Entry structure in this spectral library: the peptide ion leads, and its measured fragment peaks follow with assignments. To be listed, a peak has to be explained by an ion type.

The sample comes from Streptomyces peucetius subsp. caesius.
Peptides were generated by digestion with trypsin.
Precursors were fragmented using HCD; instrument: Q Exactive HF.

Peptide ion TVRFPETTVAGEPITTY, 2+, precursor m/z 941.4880
136.0756;13 "imm Y"
173.1288;7 "a2"
182.0813;13 "y1"
283.1295;18 "y2"
284.1240;14 "GEP internal"
294.1808;29 "PIT-18 internal"
312.1921;29 "PIT internal"
355.1626;9 "AGEP internal"
366.1693;8 "y3-18"
384.1783;14 "y3"
413.2408;7 "PITT internal"
504.2930;7 "b4"
594.3133;28 "y5"
730.3877;8 "b6"
932.4713;9 "b8"
1031.5494;18 "b9"
1102.5864;25 "b10"
1159.6053;15 "b11"
1260.6624;32 "a12"
1288.6547;100 "b12"
1498.8030;17 "b14"
Confidence: high, 99%

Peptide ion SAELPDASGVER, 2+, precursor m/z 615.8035
86.0969;22 "imm L/I"
102.0558;10 "imm E"
112.0874;7 "imm R-17"
131.0818;36 "a2"
141.0666;3 "b2-18"
157.1097;4 "y1-18"
158.0926;5 "y1-17"
159.0767;69 "b2"
175.1194;39 "y1"
185.0928;6 "PD-28 internal"
213.0869;5 "PD internal"
215.1397;7 "EL-28 internal"
229.1200;3 "VE internal"
243.1346;7 "EL internal"
260.1266;3 "a3"
270.1098;3 "b3-18"
284.1226;3 "PDA internal"
288.1195;57 "b3"
304.1620;3 "y2"
373.2118;3 "a4"
401.2041;3 "b4"
415.7029;13 "y8^2+"
460.2521;4 "y4"
547.2880;5 "y5"
618.3227;33 "y6"
733.3448;10 "y7"
813.3818;3 "y8-17"
830.4006;100 "y8"
943.4849;5 "y9"
Confidence: high, 99%